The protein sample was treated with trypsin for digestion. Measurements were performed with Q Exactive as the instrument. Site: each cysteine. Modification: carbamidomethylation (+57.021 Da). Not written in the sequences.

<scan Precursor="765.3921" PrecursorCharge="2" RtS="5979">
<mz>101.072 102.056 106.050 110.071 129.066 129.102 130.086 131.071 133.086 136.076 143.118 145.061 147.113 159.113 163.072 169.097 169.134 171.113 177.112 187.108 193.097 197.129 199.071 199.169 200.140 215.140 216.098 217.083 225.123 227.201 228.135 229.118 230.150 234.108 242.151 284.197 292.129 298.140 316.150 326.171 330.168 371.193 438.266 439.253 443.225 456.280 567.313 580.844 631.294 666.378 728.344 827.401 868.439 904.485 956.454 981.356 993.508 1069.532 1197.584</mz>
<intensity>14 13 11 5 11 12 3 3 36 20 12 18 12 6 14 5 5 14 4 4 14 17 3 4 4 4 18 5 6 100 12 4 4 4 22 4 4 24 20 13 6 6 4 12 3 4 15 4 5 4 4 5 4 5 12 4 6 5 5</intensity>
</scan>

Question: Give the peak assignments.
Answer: 101.072 (imm(Q)) | 102.056 (imm(E)) | 106.050 (y1) | 145.061 (y2-H2O) | 159.113 (a2) | 163.072 (y2) | 169.097 (b2-H2O) | 187.108 (b2) | 216.098 (y3-H2O) | 228.135 (int(VAG)) | 234.108 (y3) | 298.140 (b3-H2O) | 316.150 (b3) | 326.171 (int(PVE)) | 330.168 (int(SEL)) | 371.193 (int(ELQ)) | 439.253 (int(PVEL)) | 443.225 (y5-H2O) | 567.313 (int(PVELQ)) | 631.294 (b6) | 666.378 (int(PVELQV)) | 728.344 (b7) | 827.401 (b8) | 956.454 (b9) | 1069.532 (b10) | 1197.584 (b11)

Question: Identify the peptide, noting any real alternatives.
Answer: VSELSDPVELQVAGS (high)

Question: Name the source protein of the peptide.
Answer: Alpha-1-B glycoprotein (A1BG, A0A8I3MIF9), residues 583 to 597.